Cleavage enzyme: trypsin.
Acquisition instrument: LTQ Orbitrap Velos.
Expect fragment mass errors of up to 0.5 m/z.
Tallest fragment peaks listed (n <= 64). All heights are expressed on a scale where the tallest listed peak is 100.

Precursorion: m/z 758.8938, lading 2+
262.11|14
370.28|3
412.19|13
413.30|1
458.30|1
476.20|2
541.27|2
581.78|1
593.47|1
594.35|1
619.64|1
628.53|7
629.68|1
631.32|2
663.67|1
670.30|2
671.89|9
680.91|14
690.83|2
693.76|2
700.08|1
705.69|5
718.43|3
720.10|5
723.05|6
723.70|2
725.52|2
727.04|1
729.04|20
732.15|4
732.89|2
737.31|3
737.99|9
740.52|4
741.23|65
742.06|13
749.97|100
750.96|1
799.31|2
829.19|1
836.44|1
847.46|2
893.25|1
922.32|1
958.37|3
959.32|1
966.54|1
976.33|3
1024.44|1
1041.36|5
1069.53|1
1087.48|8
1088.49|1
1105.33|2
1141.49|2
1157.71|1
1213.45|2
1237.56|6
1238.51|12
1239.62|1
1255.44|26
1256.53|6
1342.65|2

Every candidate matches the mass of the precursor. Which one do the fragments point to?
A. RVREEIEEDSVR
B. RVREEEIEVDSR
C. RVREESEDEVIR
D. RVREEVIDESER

B, peptide RVREEEIEVDSR. The counts of b and y ions that match are 12 for A, 17 for B, 10 for C and 11 for D.

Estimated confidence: 99%
Fragment annotation:
y2 262.11
y4 476.20
y6 718.43
y8 976.33
y9 1105.33
y10^2+ 631.32
y11^2+ 680.91
b3 412.19
b6 799.31
b8 1041.36
b10 1255.44
y8-18 958.37
y9-18 1087.48
b10-18 1237.56
b10-17 1238.51
b11^2+ or y11-18^2+ 671.89
p-18^2+ 749.97
b3 isotope 413.30
y9-18 isotope 1088.49
b10-17 isotope 1239.62
b10 isotope 1256.53